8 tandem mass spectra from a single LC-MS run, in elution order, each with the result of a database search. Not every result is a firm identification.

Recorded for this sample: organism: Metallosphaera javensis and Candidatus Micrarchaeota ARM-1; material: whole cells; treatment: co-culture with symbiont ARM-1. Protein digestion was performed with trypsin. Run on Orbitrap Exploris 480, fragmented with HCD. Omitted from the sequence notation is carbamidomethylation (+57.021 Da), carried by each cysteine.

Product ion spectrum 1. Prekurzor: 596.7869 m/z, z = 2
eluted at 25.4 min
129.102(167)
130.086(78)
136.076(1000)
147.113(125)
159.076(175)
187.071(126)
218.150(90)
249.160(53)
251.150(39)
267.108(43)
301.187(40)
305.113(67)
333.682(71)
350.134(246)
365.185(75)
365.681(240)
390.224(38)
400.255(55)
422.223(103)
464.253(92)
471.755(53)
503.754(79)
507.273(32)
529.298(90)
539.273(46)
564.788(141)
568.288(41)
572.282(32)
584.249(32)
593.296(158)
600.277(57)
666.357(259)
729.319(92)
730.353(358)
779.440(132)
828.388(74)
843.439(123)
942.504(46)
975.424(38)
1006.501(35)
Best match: not identified

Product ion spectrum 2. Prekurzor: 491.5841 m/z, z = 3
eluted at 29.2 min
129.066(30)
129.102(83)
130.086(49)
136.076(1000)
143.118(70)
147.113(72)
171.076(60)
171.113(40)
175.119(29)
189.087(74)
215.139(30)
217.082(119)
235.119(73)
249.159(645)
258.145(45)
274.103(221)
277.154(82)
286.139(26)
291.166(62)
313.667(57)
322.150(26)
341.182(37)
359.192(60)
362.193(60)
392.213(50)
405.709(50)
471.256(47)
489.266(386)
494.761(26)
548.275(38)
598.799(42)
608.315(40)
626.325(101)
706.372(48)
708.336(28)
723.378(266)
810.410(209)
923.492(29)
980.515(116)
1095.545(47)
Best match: YLTN[+0.9840]GLSPHPTGSK (prob. 99%)
Precursor mass error: -0.2 ppm
Explained intensity: 93%
Annotated peaks:
136.08,imm Y
249.16,a2
489.27,y5
723.38,y7
274.10,internal-TN[+0.9840]G
810.41,y8
217.08,internal-TN[+0.9840]
980.52,y10
626.33,y6
129.10,y1-H2O
277.15,b2
189.09,internal-TN[+0.9840]-CO
235.12,internal-PH
147.11,y1
143.12,internal-GL-CO
291.17,y3
362.19,y7^2
313.67,y6^2
405.71,y8^2
392.21,y4
130.09,y1-NH3
1095.55,y11
471.26,y5-H2O
258.15,internal-GLS
598.80,y12^2
171.11,internal-GL
608.32,y6-H2O
548.28,y11^2
215.14,internal-LT
923.49,y9
322.15,internal-SPH
286.14,internal-N[+0.9840]GL

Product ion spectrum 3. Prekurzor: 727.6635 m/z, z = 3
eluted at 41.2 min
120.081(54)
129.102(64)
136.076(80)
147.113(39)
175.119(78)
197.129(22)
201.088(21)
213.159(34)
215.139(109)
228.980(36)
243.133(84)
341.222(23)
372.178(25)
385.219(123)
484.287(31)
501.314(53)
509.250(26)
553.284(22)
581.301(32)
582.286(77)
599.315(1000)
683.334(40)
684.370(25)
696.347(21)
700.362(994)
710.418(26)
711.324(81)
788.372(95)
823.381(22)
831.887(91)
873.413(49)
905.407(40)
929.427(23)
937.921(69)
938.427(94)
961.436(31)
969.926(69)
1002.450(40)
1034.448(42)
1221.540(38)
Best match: no confident match

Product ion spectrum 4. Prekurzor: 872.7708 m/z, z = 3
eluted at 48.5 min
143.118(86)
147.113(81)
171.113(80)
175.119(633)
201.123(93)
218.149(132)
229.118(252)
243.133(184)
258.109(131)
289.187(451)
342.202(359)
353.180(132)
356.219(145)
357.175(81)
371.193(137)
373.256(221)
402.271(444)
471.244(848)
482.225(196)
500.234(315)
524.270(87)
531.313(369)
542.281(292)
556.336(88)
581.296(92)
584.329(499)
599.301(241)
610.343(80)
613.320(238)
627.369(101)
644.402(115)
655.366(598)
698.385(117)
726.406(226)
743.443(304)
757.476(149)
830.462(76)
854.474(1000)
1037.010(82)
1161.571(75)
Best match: unassigned

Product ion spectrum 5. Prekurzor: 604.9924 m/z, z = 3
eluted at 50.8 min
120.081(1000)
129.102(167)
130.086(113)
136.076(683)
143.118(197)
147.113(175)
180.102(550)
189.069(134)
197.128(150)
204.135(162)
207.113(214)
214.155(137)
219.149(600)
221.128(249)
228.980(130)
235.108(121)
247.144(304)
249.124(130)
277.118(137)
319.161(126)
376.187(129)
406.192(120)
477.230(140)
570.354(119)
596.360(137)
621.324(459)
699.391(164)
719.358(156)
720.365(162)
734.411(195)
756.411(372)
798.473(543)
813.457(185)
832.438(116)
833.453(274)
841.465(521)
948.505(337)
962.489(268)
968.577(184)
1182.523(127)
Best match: MGLNEELAK[+14.0157]QVLNSPR (prob. 35%)
Annotated peaks:
841.47,y15^2
756.41,y13^2
813.46,y7
699.39,y12^2
189.07,b2
570.35,y10^2

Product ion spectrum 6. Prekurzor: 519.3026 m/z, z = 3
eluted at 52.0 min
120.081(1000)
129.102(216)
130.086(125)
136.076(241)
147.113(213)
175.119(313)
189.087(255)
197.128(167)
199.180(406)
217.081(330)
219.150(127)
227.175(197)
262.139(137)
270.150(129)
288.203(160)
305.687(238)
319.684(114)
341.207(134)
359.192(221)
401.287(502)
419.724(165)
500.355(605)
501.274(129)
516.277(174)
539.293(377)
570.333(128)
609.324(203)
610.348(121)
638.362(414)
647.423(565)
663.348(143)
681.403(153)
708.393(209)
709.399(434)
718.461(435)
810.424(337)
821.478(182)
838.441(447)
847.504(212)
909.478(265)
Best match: PVRGEVAEAFVILR (prob. 99%)
Precursor mass error: -1.4 ppm
Explained intensity: 65%
Annotated peaks:
120.08,imm F
500.36,y4
647.42,y5
401.29,y3
838.44,b8
718.46,y6
709.40,b7
638.36,b6
199.18,internal-IL-CO
539.29,b5
175.12,y1
909.48,b9
847.50,y7
227.18,internal-IL
197.13,b2
419.72,b8^2
288.20,y2
681.40,a7
270.15,b5^2
319.68,b6^2

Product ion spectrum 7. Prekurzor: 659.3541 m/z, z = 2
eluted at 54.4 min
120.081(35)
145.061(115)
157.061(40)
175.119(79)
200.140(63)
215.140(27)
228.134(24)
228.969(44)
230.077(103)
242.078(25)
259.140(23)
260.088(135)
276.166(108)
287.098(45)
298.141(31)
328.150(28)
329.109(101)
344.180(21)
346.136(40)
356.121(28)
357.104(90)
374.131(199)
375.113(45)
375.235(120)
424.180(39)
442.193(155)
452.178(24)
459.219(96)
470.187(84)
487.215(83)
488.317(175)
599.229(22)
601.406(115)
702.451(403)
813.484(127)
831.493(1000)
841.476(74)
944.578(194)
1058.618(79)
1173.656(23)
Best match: no confident match

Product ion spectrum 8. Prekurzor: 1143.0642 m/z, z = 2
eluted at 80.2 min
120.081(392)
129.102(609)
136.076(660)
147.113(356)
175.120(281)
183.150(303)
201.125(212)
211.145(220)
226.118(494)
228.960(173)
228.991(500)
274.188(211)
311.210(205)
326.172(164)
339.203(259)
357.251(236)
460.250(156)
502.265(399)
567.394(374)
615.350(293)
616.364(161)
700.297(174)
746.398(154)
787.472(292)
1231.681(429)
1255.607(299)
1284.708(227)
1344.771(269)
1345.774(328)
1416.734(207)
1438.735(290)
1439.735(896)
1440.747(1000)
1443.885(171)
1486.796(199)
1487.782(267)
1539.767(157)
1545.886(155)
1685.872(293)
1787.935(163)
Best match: PGAIYLMVANPVDMMASVFMK (prob. 75%)
Annotated peaks:
136.08,imm Y
129.10,y1-H2O
226.12,b3
502.27,b5
120.08,imm F
147.11,y1
1255.61,y11
615.35,b6
339.20,b4
311.21,a4
1539.77,y14
746.40,b7